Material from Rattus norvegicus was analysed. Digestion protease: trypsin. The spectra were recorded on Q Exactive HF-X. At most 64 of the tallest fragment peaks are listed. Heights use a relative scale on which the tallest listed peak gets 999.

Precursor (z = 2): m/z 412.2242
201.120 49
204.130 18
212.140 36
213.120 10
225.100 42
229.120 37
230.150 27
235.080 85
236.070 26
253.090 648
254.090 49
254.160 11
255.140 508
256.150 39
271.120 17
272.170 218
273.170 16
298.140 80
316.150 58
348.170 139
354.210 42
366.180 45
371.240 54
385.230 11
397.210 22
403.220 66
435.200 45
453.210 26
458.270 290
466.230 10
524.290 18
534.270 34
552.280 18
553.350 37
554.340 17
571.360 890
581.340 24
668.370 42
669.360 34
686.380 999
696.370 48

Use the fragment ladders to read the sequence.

The precursor is at m/z 412.2242, its charge is 2+, and its neutral mass is 822.434 Da.

y ladder, starting at 19.018 for water plus a proton, read from the C-terminus:
y2 272.170: +253.152 = a gap (could be P + R, in either order)
y3 371.240: +99.070 = V
y4 458.270: +87.030 = S
y5 571.360: +113.090 = L/I
y6 686.380: +115.020 = D
Last y ion to whole peptide (MH+): 137.06 = H

b series, N-terminal residue first, counted from a proton (1.007):
b2 253.090: +252.083 = a gap (could be D + H, in either order)
b3 366.180: +113.090 = L/I
b4 453.210: +87.030 = S
b5 552.280: +99.070 = V
Subtract the last b ion from the whole peptide (MH+, less water): 253.15 = a gap (could be P + R, in either order)

Combined: HDLSV[253.152]. These steps give only the mass of each gap. I and L are not distinguished.

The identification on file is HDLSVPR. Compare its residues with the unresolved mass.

253.152 Da is PR, whose residues add up to 253.154.
Peptide mass: 822.435 Da (calculated).

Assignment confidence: near certain
Annotated peaks: [(225.100, "a2"), (229.120, "DL internal"), (235.080, "b2-18"), (253.090, "b2"), (254.160, "y2-18"), (272.170, "y2"), (298.140, "DLS-18 internal"), (316.150, "DLS internal"), (348.170, "b3-18"), (354.210, "y3-17"), (366.180, "b3"), (371.240, "y3"), (403.220, "precursor-18^2"), (435.200, "b4-18"), (453.210, "b4"), (458.270, "y4"), (534.270, "b5-18"), (552.280, "b5"), (553.350, "y5-18"), (554.340, "y5-17"), (571.360, "y5"), (668.370, "y6-18"), (669.360, "y6-17"), (686.380, "y6")]